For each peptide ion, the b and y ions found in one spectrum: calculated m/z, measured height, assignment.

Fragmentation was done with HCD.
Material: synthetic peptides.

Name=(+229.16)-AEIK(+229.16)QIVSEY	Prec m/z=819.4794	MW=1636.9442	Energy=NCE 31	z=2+
(301.207 60) b1
(311.124 10) y2
(398.156 20) y3
(430.250 90) b2
(514.829 320) b5^2
(543.334 60) b3
(571.371 649) b6^2
(610.308 20) y5
(620.905 999) b7^2
(664.421 480) b8^2
(728.942 929) b9^2
(900.592 50) b4
(1028.651 60) b5
(1095.625 100) y7
(1141.734 40) b6
(1208.709 70) y8
(1240.803 60) b7
(1337.751 80) y9
$$$$

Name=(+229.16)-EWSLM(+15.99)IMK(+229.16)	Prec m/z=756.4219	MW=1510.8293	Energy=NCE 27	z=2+
(359.213 999) b1
(376.276 639) y1
(507.316 599) y2
(545.292 500) b2
(577.319 70) y7^2
(620.400 330) y3
(632.324 270) b3
(745.408 450) b4
(767.436 310) y4
(880.520 150) y5
(892.444 190) b5
(967.552 250) y6
(1005.528 190) b6
(1136.568 220) b7
(1153.631 280) y7
$$$$

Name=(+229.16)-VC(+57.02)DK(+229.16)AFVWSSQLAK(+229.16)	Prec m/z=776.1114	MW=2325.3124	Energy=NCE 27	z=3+
(329.239 120) b1
(376.276 340) y1
(447.313 659) y2
(481.281 80) b4^2
(489.269 20) b2
(516.799 160) b5^2
(524.803 50) y7^2
(560.397 330) y3
(590.333 460) b6^2
(604.296 320) b3
(639.868 999) b7^2
(688.456 170) y4
(732.907 769) b8^2
(775.488 679) y5
(819.939 230) b10^2
(862.019 430) y11^2
(862.520 689) y6
(883.969 360) b11^2
(940.511 380) b12^2
(976.029 140) b13^2
(999.548 110) y13^2
(1048.599 240) y7
(1147.667 70) y8
(1278.728 50) b7
$$$$

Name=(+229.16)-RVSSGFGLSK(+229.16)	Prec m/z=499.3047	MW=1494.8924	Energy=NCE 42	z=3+
(193.639 80) b1^2
(286.690 20) b3^2
(330.206 30) b4^2
(358.716 120) b5^2
(376.276 350) y1
(386.271 70) b1
(419.255 20) y6^2
(432.250 110) b6^2
(460.761 240) b7^2
(463.308 999) y2
(485.340 10) b2
(517.303 50) b8^2
(560.819 30) b9^2
(572.372 10) b3
(576.392 160) y3
(633.413 320) y4
(659.404 30) b4
(716.425 110) b5
(780.482 30) y5
(837.503 30) y6
(863.494 50) b6
(920.515 160) b7
(924.535 10) y7
(1011.567 20) y8
(1033.599 20) b8
(1110.636 20) y9
(1120.631 30) b9
$$$$

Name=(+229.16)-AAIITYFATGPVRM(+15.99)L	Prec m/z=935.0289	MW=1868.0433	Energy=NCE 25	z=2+
(301.207 579) b1
(372.244 589) b2
(485.328 999) b3
(598.413 729) b4
(631.360 120) y5
(688.381 230) y6
(699.460 360) b5
(789.429 150) y7
(795.964 380) b13^2
(860.466 200) y8
(862.524 220) b6
(869.482 340) b14^2
(1007.534 210) y9
(1009.592 170) b7
(1080.629 170) b8
(1170.598 200) y10
(1181.677 220) b9
(1271.645 350) y11
(1384.729 290) y12
(1434.819 80) b12
(1497.813 120) y13
(1568.850 130) y14
$$$$

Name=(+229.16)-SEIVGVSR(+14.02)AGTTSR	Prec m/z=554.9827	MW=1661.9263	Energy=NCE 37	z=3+
(175.119 869) y1
(262.151 100) y2
(317.202 170) b1
(363.199 90) y3
(425.230 90) y8^2
(446.245 669) b2
(474.765 80) y9^2
(503.275 270) y10^2
(521.268 470) y5
(552.810 270) y11^2
(559.329 999) b3
(571.840 80) b9^2
(592.305 879) y6
(600.351 170) b10^2
(609.352 490) y12^2
(650.875 350) b11^2
(658.397 370) b4
(673.873 210) y13^2
(701.399 350) b12^2
(715.419 889) b5
(744.915 739) b13^2
(814.487 310) b6
(901.519 180) b7
$$$$

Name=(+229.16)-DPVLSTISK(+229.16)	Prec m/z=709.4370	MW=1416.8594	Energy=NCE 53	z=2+
(345.197 999) b1
(376.276 140) y1
(442.250 250) b2
(463.308 190) y2
(541.318 170) b3
(576.392 40) y3
(654.402 70) b4
(677.440 20) y4
(741.434 30) b5
(764.472 30) y5
(877.556 10) y6
$$$$

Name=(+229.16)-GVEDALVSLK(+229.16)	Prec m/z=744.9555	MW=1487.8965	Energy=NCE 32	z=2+
(287.192 160) b1
(376.276 500) y1
(386.260 220) b2
(489.360 260) y2
(515.303 240) b3
(576.392 689) y3
(630.330 999) b4
(675.460 370) y4
(701.367 360) b5
(788.544 190) y5
(814.451 549) b6
(859.581 719) y6
(913.519 519) b7
(974.608 200) y7
(1000.551 250) b8
(1103.651 200) y8
(1113.635 110) b9
(1202.719 50) y9
$$$$

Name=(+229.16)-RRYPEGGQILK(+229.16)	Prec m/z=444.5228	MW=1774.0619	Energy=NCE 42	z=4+
(271.690 10) b2^2
(311.182 20) b5^3
(330.189 20) b6^3
(349.196 20) b7^3
(353.222 10) b3^2
(376.276 999) y1
(386.271 30) b1
(391.882 40) b8^3
(466.269 90) b5^2
(489.360 519) y2
(494.780 80) b6^2
(523.291 430) b7^2
(542.372 10) b2
(587.320 350) b8^2
(602.444 30) y3
(1045.574 10) b7
$$$$

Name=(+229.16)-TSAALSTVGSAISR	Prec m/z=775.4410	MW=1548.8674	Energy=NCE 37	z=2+
(175.119 909) y1
(262.151 160) y2
(331.218 679) b1
(375.235 110) y3
(418.250 460) b2
(446.272 110) y4
(489.287 669) b3
(533.304 100) y5
(560.324 999) b4
(590.326 260) y6
(673.408 619) b5
(689.394 200) y7
(760.440 599) b6
(790.442 210) y8
(861.488 420) b7
(877.474 669) y9
(960.556 140) b8
(990.558 410) y10
(1017.578 180) b9
(1061.595 490) y11
(1104.610 210) b10
(1132.632 320) y12
(1175.647 220) b11
(1219.664 739) y13
(1288.731 80) b12
$$$$

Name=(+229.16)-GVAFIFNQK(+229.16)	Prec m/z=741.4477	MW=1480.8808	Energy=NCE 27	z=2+
(287.192 260) b1
(376.276 539) y1
(386.260 879) b2
(457.297 789) b3
(504.334 310) y2
(604.366 739) b4
(618.377 470) y3
(717.450 849) b5
(765.446 999) y4
(864.518 230) b6
(878.530 440) y5
(978.561 150) b7
(1025.598 350) y6
(1096.635 500) y7
(1106.620 180) b8
(1195.704 100) y8
$$$$

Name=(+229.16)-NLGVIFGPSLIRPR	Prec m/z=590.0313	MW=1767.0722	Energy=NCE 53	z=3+
(175.119 150) y1
(271.182 10) y4^2
(272.172 190) y2
(344.213 569) b1
(419.767 20) y7^2
(428.273 10) y3
(448.277 20) y8^2
(457.297 280) b2
(514.319 999) b3
(541.357 10) y4
(613.387 280) b4
(726.471 50) b5
(741.473 10) y6
(895.547 10) y8
$$$$

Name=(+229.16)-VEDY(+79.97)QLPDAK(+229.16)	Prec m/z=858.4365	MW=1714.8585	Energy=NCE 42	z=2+
(329.239 440) b1
(376.276 330) y1
(447.313 999) y2
(458.281 290) b2
(562.340 70) y3
(573.308 789) b3
(659.393 679) y4
(772.477 110) y5
(816.338 160) b4
(900.535 10) y6
(944.396 260) b5
(1057.480 70) b6
(1143.565 10) y7
(1269.560 40) b8
$$$$

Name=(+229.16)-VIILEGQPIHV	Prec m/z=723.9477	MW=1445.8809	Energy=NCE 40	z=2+
(255.145 999) y2
(329.239 410) b1
(368.229 30) y3
(442.323 599) b2
(465.282 120) y4
(555.407 809) b3
(650.362 20) y6
(665.408 20) b10^2
(668.491 579) b4
(797.533 380) b5
(854.555 270) b6
(982.613 500) b7
(1079.666 30) b8
(1192.750 30) b9
$$$$